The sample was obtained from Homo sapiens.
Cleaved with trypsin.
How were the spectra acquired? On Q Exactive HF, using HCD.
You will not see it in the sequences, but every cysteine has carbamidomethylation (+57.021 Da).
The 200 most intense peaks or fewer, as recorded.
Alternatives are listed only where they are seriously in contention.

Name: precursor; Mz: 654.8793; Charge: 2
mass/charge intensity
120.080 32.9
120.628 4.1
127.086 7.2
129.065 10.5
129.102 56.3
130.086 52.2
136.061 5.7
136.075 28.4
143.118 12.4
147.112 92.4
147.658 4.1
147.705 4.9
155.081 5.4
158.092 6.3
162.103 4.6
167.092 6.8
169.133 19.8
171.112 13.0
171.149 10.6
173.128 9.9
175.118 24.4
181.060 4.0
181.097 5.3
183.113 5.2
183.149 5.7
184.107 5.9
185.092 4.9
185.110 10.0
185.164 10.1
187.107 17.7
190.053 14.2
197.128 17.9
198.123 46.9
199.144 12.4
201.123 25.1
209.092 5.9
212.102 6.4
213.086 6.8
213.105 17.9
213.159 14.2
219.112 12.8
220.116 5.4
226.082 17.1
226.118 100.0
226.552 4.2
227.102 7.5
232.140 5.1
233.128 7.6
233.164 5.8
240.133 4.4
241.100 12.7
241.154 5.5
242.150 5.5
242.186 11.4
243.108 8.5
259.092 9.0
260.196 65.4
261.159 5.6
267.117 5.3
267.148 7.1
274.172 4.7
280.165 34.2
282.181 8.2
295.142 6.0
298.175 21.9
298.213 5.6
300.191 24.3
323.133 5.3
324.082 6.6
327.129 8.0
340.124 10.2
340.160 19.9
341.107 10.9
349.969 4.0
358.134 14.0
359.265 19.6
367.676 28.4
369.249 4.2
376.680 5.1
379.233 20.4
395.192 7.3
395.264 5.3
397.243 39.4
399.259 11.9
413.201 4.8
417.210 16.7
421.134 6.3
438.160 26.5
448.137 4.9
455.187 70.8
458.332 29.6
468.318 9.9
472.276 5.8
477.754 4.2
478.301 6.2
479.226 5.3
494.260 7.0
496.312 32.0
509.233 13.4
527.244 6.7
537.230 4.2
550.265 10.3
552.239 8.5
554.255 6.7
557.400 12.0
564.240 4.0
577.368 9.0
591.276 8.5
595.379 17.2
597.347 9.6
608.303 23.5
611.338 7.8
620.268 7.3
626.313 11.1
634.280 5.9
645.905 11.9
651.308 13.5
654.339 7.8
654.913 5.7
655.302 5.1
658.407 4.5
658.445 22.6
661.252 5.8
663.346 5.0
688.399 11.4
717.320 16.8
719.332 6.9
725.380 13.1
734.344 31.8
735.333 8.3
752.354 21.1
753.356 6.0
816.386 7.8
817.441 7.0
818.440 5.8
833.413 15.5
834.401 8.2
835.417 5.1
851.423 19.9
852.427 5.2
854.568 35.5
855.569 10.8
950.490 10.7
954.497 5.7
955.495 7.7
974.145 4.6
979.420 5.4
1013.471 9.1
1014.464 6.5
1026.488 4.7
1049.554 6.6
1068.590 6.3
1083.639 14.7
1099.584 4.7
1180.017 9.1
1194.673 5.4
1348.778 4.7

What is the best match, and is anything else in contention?
  PQNDPVTVVVLK (very high)

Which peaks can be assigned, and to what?
147.112 = y1 | 260.196 = y2 | 359.265 = y3 | 458.332 = y4 | 557.400 = y5 | 658.445 = y6 | 854.568 = y8 | 1083.639 = y10 | 226.118 = b2 | 340.160 = b3 | 455.187 = b4 | 552.239 = b5 | 651.308 = b6 | 752.354 = b7 | 851.423 = b8 | 950.490 = b9 | 1049.554 = b10 | 129.102 = y1-H2O | 130.086 = y1-NH3 | 242.186 = y2-H2O | 1194.673 = y11-NH3 | 597.347 = y11-H2O 2+ | 209.092 = b2-NH3 | 323.133 = b3-NH3 | 438.160 = b4-NH3 | 634.280 = b6-NH3 | 734.344 = b7-H2O | 735.333 = b7-NH3 | 833.413 = b8-H2O | 834.401 = b8-NH3 | 198.123 = a2 | 169.133 = internal PV-CO | 171.149 = internal VV-CO | 173.128 = internal VT-CO | 183.113 = internal VT-H2O | 185.092 = internal DP-CO | 185.164 = internal VL-CO | 197.128 = internal PV | 199.144 = internal VV | 201.123 = internal VT | 213.086 = internal DP | 213.159 = internal VL | 243.108 = internal QN | 280.165 = internal PVT-H2O | 282.181 = internal VTV-H2O | 298.175 = internal PVT | 298.213 = internal VVV | 300.191 = internal VTV | 327.129 = internal NDP | 358.134 = internal QND | 397.243 = internal PVTV | 399.259 = internal VTVV | 413.201 = internal DPVT | 496.312 = internal PVTVV | 595.379 = internal PVTVVV | 753.356 = b7 isotope | 852.427 = b8 isotope | 855.569 = y8 isotope

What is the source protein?
Myeloid cell nuclear differentiation antigen (MNDA, P41218), residues 207 to 218.

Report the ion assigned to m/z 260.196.
At m/z 260.196 the ion is y2, which denotes the last 2 residues (LK), charge 1+.